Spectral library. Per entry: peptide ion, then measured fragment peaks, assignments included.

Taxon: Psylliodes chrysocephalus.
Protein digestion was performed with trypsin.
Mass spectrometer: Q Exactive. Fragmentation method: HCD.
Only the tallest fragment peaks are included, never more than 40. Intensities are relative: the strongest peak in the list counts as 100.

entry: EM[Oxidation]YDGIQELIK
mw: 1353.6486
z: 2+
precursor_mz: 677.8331
msms:
- {Mz: 110.07, h: 28}
- {Mz: 120.08, h: 63}
- {Mz: 129.10, h: 55, annotation: "y1-H2O"}
- {Mz: 130.09, h: 21, annotation: "y1-NH3"}
- {Mz: 136.08, h: 67, annotation: "immonium Y"}
- {Mz: 143.12, h: 17}
- {Mz: 147.11, h: 47, annotation: "y1"}
- {Mz: 159.09, h: 31}
- {Mz: 167.08, h: 30}
- {Mz: 173.13, h: 26}
- {Mz: 175.12, h: 43}
- {Mz: 195.08, h: 42}
- {Mz: 196.06, h: 49}
- {Mz: 200.14, h: 17}
- {Mz: 201.12, h: 19}
- {Mz: 213.09, h: 24, annotation: "b2-CH4SO"}
- {Mz: 255.15, h: 25}
- {Mz: 257.16, h: 16}
- {Mz: 259.07, h: 100, annotation: "b2-H2O"}
- {Mz: 260.20, h: 24, annotation: "y2"}
- {Mz: 271.18, h: 14}
- {Mz: 272.18, h: 68}
- {Mz: 277.09, h: 31, annotation: "b2"}
- {Mz: 336.12, h: 17, annotation: "YDG internal"}
- {Mz: 373.28, h: 16, annotation: "y3"}
- {Mz: 502.32, h: 19, annotation: "y4"}
- {Mz: 594.18, h: 15, annotation: "b5-H2O"}
- {Mz: 630.38, h: 27, annotation: "y5"}
- {Mz: 726.43, h: 15}
- {Mz: 727.43, h: 27}
- {Mz: 800.49, h: 49, annotation: "y7"}
- {Mz: 841.52, h: 17}
- {Mz: 854.41, h: 19}
- {Mz: 866.38, h: 37}
- {Mz: 915.51, h: 44, annotation: "y8"}
- {Mz: 980.44, h: 21}
- {Mz: 1001.49, h: 18}
- {Mz: 1051.47, h: 15}
- {Mz: 1069.62, h: 25}
- {Mz: 1078.58, h: 61, annotation: "y9"}
Conf.: 99%